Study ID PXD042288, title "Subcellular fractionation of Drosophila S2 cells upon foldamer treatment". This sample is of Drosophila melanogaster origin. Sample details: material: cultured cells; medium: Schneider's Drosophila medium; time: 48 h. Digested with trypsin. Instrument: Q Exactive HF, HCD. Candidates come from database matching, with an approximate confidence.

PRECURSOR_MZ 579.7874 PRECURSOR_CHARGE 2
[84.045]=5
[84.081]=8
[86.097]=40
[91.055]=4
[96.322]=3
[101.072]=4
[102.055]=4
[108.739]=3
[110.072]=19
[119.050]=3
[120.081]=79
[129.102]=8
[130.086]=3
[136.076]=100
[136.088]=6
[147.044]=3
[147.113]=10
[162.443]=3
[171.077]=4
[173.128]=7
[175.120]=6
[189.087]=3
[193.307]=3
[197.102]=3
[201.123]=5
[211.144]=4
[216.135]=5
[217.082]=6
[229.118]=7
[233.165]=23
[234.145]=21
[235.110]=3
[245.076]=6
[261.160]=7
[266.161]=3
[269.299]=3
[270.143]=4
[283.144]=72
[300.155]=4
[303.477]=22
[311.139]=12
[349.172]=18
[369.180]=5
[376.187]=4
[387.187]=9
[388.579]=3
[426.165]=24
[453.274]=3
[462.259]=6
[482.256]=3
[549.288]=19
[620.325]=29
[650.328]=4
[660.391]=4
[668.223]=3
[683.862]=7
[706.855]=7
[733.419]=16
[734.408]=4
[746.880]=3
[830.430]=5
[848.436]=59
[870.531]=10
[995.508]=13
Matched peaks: 147.113 y1 +K, 234.145 y2 +S, 349.172 y3 +D, 462.259 y4 +I, 549.288 y5 +S, 620.325 y6 +A, 848.436 y8 +DL, 995.508 y9 +F, 311.139 b2 +YF, 426.165 b3 +D, 129.102 y1-H2O, 130.086 y1-NH3, 216.135 y2-H2O, 830.430 y8-H2O, 283.144 a2, 173.128 internal-SI-CO, 201.123 internal-SI, 229.118 internal-DL, 300.155 internal-DLA, 376.187 internal-FDL, 387.187 internal-DLAS, 84.081 imm K-NH3, 86.097 imm L/I, 120.081 imm F, 136.076 imm Y
Top hit: YFDLASIDSK - secure, 99%
Elemental formula: C53H79N11O18; Monoisotopic mass: 1157.5605 Da; Error: -0.2 ppm; Backbone bonds with an ion: 9 of 9; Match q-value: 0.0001; Order not fixed by the main ion series: none